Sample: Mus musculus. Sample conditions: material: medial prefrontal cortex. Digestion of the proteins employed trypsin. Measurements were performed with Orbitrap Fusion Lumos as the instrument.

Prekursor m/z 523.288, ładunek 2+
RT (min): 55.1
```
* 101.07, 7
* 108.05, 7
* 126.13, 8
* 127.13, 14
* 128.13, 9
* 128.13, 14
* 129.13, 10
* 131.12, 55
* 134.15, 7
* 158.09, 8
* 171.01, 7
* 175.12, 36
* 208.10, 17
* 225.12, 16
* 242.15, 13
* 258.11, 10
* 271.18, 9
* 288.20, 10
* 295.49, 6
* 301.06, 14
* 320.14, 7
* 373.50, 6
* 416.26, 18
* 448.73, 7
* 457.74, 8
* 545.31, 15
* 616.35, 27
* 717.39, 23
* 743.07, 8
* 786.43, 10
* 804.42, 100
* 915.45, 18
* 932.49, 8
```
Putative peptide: LQSTAEQLR
Certainty: 99%
Lower-ranked matches: none found
Backbone bonds with an ion: 8 of 8; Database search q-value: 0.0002; Protein's organism: Mus musculus; Neutral mass: 1044.561 Da; Order taken from the database: none
Matched peaks:
| m/z | ion |
|---|---|
| 101.07 | imm. Q |
| 158.09 | y1-NH3 |
| 175.12 | y1 |
| 225.12 | b2-NH3 |
| 242.15 | b2 |
| 258.11 | internal EQ |
| 271.18 | y2-NH3 |
| 288.20 | y2 |
| 416.26 | y3 |
| 457.74 | y8-H2O++ |
| 545.31 | y4 |
| 616.35 | y5 |
| 717.39 | y6 |
| 786.43 | y7-H2O |
| 804.42 | y7 |
| 915.45 | y8-NH3 |
| 932.49 | y8 |